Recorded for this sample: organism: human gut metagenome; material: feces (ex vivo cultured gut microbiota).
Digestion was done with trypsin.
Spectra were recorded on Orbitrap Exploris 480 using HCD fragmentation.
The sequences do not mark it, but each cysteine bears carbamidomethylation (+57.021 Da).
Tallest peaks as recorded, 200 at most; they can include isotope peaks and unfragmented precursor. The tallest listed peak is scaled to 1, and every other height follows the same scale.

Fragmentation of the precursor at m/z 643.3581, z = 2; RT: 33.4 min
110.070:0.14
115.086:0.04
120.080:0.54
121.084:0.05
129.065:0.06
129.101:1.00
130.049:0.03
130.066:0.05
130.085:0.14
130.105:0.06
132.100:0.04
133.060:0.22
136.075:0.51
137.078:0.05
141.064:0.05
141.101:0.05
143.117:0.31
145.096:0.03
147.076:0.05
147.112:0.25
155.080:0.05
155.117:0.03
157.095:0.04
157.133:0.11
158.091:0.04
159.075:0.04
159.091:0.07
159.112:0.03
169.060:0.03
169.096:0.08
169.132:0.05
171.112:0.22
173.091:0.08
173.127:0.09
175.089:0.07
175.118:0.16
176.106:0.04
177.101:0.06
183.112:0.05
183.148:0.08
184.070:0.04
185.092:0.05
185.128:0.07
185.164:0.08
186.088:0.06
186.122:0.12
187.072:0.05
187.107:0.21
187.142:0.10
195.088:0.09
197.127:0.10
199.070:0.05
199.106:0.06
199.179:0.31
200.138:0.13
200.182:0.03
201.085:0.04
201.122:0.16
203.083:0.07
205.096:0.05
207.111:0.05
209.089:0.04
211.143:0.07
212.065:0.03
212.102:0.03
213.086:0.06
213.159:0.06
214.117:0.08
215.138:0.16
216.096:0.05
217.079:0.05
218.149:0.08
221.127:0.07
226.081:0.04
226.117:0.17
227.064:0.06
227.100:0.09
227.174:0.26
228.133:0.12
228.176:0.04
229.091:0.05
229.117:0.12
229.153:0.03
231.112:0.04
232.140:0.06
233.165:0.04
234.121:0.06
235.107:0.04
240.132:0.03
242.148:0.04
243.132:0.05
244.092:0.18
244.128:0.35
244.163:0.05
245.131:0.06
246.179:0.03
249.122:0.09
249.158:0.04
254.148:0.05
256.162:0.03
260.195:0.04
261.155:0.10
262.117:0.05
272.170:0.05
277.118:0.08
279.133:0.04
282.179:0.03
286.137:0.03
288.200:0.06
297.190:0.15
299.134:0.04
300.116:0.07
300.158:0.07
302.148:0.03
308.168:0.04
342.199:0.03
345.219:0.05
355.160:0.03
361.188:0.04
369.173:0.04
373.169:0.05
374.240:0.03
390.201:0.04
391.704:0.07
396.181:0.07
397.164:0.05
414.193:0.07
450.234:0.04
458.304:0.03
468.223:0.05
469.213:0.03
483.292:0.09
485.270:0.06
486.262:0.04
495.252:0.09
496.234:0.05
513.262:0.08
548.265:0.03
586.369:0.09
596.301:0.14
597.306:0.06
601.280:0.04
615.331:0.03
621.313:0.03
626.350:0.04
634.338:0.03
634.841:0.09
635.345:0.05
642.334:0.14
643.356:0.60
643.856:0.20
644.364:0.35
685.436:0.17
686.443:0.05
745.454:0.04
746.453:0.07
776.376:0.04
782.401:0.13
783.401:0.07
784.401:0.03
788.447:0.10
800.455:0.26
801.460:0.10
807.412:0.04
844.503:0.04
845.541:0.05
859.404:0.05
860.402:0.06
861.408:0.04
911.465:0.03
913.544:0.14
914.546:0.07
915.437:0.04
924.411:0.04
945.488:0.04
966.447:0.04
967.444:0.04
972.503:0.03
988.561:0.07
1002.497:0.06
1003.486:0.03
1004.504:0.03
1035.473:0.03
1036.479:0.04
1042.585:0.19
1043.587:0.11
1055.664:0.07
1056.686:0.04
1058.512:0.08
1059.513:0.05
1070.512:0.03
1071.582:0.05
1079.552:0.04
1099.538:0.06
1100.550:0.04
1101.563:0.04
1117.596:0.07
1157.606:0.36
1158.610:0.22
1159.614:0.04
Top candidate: KDELDVQLLGR
How sure: very high
Modified residues: none | Elemental formula: C55H96N16O19 | Error: -1.6 ppm | Bond coverage: 10 of 10 | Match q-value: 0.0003 | Observed mass: 1284.702 Da
Annotated peaks: 643.356 is precursor²⁺ | 1157.606 is y10 | 244.128 is b2 | 800.455 is y7 | 1158.610 is y10 iso1 | 643.856 is precursor²⁺ iso1 | 1042.585 is y9 | 685.436 is y6 | 226.117 is b2-H2O | 175.118 is y1 | 913.544 is y8 | 1043.587 is y9 iso1 | 801.460 is y7 iso1 | 227.100 is b2-NH3 | 634.841 is precursor-NH3²⁺ | 586.369 is y5 | 914.546 is y8 iso1 | 232.140 is y2 | 245.131 is b2 iso1 | 635.345 is precursor-NH3²⁺ iso1 | 686.443 is y6 iso1 | 373.169 is b3 | 345.219 is y3 | 1159.614 is y10 iso2 | 486.262 is b4 | 601.280 is b5 | 158.091 is y1-NH3 | 458.304 is y4 | 355.160 is b3-H2O